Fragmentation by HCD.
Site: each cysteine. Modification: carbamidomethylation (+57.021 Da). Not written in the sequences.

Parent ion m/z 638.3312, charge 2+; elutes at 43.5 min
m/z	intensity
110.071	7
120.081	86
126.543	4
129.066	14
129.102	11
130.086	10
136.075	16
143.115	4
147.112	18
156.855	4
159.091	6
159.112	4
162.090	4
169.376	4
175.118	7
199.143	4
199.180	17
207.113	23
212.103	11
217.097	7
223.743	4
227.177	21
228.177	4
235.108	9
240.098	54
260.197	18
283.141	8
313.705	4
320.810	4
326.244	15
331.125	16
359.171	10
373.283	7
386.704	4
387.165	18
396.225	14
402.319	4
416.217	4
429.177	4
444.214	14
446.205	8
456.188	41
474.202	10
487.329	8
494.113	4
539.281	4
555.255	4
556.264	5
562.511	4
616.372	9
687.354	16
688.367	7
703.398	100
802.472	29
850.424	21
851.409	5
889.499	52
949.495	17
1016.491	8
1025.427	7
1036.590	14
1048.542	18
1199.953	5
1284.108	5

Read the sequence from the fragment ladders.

The precursor has m/z 638.3312 and charge 2+, which gives a neutral mass of 1274.648 Da.

Here is the y series, read from the C-terminus and starting from water plus a proton (19.018):
y1 147.112: +128.094 = K
y2 260.197: +113.085 = L/I
y3 373.283: +113.086 = L/I
y4 487.329: +114.046 = N
y5 616.372: +129.043 = E
y6 703.398: +87.026 = S
y7 802.472: +99.074 = V
y8 889.499: +87.027 = S
Delta mass, final y ion to intact peptide (MH+): 386.16 = unidentified residues

For the b series, read from the N-terminus and start from a proton (1.007):
b? 240.098: +239.091 = unidentified residues
b? 387.165: +147.067 = F
b? 474.202: +87.037 = S

These singly charged ions give only part of the sequence: [gap 239.091]FSVSENLLK. Mass does not tell L from I, so L stands for either.

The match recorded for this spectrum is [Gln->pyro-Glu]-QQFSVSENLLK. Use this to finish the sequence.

The gap of 239.091 is [Gln->pyro-Glu]-QQ, calculated 239.091.
Peptide mass: 1274.651 Da (calculated).

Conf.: confident
What each peak is: 120.081 (imm F), 129.102 (y1-18), 130.086 (y1-17), 147.112 (y1), 199.180 (int(LL-28)), 207.113 (int(FS-28)), 212.103 (a2), 217.097 (int(FS-18)), 227.177 (int(LL)), 235.108 (int(FS)), 240.098 (b2), 260.197 (y2), 331.125 (int(SEN)), 359.171 (a3), 373.283 (y3), 387.165 (b3), 446.205 (a4), 456.188 (b4-18), 474.202 (b4), 487.329 (y4), 555.255 (b5-18), 616.372 (y5), 703.398 (y6), 802.472 (y7), 889.499 (y8)